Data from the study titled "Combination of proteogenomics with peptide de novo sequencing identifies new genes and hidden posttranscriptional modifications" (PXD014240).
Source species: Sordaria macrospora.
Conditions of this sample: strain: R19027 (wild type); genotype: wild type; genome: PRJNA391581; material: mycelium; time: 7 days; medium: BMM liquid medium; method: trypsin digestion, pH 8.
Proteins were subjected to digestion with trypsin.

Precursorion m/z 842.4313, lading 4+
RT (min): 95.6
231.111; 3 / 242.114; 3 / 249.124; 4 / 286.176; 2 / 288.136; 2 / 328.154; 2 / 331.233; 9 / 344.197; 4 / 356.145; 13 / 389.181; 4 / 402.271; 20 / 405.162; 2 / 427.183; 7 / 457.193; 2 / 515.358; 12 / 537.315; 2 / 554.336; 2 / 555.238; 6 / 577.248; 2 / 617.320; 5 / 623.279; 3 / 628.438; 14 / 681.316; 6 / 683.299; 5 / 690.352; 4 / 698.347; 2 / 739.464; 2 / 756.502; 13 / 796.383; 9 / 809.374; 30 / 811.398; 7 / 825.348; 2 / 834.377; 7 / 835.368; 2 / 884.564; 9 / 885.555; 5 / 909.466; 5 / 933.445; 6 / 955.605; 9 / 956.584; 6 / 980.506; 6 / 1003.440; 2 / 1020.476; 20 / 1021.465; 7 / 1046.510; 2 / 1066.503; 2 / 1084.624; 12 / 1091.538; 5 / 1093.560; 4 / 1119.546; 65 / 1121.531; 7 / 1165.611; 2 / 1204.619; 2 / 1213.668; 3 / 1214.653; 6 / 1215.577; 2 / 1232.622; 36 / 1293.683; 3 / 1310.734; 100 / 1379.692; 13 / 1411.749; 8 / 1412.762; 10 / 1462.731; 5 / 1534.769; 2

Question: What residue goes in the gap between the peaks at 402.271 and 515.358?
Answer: The interval measures 113.087 and matches leucine or isoleucine (L/I), residue mass 113.084.

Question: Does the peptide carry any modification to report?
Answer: None to report.

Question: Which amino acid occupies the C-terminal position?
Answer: Lysine [K].

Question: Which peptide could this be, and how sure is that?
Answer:
- SVVEEHQPNVLFTASMWTPEEAQQIIAIAK, probability 0.99

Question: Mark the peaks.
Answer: 231.111: internal FT-18 | 249.124: internal FT | 286.176: b3 | 288.136: internal WT | 331.233: y3 | 356.145: internal PEE | 402.271: y4 | 405.162: internal SMW | 427.183: internal PEEA | 457.193: internal TPEE | 515.358: y5 | 555.238: internal PEEAQ | 628.438: y6 | 681.316: b6 | 683.299: internal PEEAQQ | 690.352: b12^2 | 739.464: y7-17 | 756.502: y7 | 809.374: b7 | 811.398: b15-17^2 | 884.564: y8 | 955.605: y9 | 1003.440: b9-17 | 1020.476: b9 | 1084.624: y10 | 1119.546: b10 | 1165.611: y21-17^2 | 1213.668: y11 | 1215.577: b11-17 | 1232.622: b11 | 1293.683: y12-17 | 1310.734: y12 | 1379.692: b12 | 1462.731: b13-18 | 1534.769: b14-17